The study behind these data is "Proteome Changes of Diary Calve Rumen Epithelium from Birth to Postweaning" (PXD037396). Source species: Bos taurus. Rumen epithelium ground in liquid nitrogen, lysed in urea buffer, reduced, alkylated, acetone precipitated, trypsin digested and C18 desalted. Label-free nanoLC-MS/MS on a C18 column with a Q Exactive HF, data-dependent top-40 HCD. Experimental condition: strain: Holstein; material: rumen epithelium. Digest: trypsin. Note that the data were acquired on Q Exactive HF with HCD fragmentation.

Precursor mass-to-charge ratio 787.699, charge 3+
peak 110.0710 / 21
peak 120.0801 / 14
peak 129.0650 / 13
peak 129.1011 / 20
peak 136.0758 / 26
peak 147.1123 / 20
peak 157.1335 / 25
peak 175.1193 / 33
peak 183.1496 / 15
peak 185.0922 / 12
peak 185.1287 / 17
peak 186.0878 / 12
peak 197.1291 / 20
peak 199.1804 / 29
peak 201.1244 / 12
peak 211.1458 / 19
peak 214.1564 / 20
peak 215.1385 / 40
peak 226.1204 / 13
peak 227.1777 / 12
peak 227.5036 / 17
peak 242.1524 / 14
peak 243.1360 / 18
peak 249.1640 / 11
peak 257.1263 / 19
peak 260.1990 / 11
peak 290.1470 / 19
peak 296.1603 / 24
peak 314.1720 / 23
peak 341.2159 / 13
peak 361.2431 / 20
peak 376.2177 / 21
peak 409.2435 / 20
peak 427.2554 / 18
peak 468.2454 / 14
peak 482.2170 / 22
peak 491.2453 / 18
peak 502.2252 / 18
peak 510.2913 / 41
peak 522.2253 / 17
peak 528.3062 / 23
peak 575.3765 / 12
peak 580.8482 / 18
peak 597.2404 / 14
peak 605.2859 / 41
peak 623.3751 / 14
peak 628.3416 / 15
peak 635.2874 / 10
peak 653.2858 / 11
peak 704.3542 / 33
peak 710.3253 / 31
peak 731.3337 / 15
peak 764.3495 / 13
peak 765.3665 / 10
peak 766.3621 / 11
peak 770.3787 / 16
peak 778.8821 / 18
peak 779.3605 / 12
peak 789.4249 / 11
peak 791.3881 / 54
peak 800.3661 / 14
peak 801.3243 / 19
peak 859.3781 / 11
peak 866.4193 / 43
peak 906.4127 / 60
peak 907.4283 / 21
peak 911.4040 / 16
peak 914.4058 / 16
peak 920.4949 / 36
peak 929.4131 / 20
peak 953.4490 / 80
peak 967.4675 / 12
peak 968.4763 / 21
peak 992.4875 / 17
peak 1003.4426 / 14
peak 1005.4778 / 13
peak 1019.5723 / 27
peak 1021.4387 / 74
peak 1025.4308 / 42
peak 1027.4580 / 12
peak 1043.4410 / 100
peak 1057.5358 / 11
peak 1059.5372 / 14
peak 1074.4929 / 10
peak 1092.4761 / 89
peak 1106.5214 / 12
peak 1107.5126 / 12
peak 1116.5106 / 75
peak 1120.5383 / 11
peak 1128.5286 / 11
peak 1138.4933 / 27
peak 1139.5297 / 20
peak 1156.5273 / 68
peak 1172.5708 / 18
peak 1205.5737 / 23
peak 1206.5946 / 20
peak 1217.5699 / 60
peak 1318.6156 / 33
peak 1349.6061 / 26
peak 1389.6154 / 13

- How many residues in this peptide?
  21 residues.

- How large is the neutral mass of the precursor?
  Evaluating 3 × (m/z − 1.00728) gives 2360.075 Da.

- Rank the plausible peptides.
  ELTDGHFENILADN(deam)SVNDQTK - 0.99

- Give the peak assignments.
  m/z 110.0710: Imm-H
m/z 120.0801: Imm-F
m/z 129.1011: y1-H2O
m/z 147.1123: y1
m/z 215.1385: a2
m/z 243.1360: b2
m/z 341.2159: NIL internal
m/z 376.2177: y3
m/z 491.2453: y4
m/z 502.2252: y9-H2O 2+
m/z 522.2253: b9 2+
m/z 605.2859: y5
m/z 653.2858: b6
m/z 704.3542: y6
m/z 791.3881: y7
m/z 800.3661: b7
m/z 906.4127: y8
m/z 1003.4426: y9-H2O
m/z 1021.4387: y9
m/z 1025.4308: b9-H2O
m/z 1043.4410: b9
m/z 1092.4761: y10
m/z 1107.5126: y20-H2O 2+
m/z 1116.5106: y20 2+
m/z 1128.5286: a10
m/z 1156.5273: b10
m/z 1205.5737: y11

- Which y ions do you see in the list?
  y1, y3, y4, y5, y6, y7, y8, y9, y10, y11 and y20.